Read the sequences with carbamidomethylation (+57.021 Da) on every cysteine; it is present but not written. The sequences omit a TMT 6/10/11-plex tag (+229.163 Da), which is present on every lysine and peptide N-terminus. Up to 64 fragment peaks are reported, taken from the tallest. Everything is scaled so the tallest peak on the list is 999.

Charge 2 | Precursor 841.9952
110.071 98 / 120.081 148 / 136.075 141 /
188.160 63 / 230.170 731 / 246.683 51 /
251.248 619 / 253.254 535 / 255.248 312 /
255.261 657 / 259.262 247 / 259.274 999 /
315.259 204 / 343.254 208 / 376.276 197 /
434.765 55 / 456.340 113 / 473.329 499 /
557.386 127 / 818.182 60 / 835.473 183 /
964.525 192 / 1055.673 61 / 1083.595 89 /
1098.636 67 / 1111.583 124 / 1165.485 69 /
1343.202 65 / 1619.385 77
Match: IITYDEFVPK, probability 99%
Elemental formula: C75[13C]8H129N13[15N]2O21
Theoretical neutral mass: 1681.9697 Da
Precursor error: +3.7 ppm
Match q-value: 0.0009
Protein match: EF-hand domain-containing protein (MGAL_10B064840, A0A8B6CC76)
Residues: 84-93
Taxon: Mytilus galloprovincialis
Observed mass: 1681.976 Da
Order not fixed by the main ion series: Y4-D5
Peaks accounted for: cleaved tag 230.170; y2 473.329; b1 343.254; a1 315.259; y1 376.276; b6 964.525; b5 835.473; imm. F 120.081; imm. Y 136.075; b3 557.386; b7 1111.583; b2 456.340; a7 1083.595

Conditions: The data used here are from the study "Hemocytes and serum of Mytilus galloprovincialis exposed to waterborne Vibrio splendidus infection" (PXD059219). In terms of species, the sample is from Mytilus galloprovincialis. Experimental condition: run type: fraction series; material: hemocytes; tmt mix: 5 control and 5 Vibrio splendidus infected pools; fraction: high pH fraction 6. Digestion: trypsin. For these measurements the instrument was LTQ Orbitrap Elite.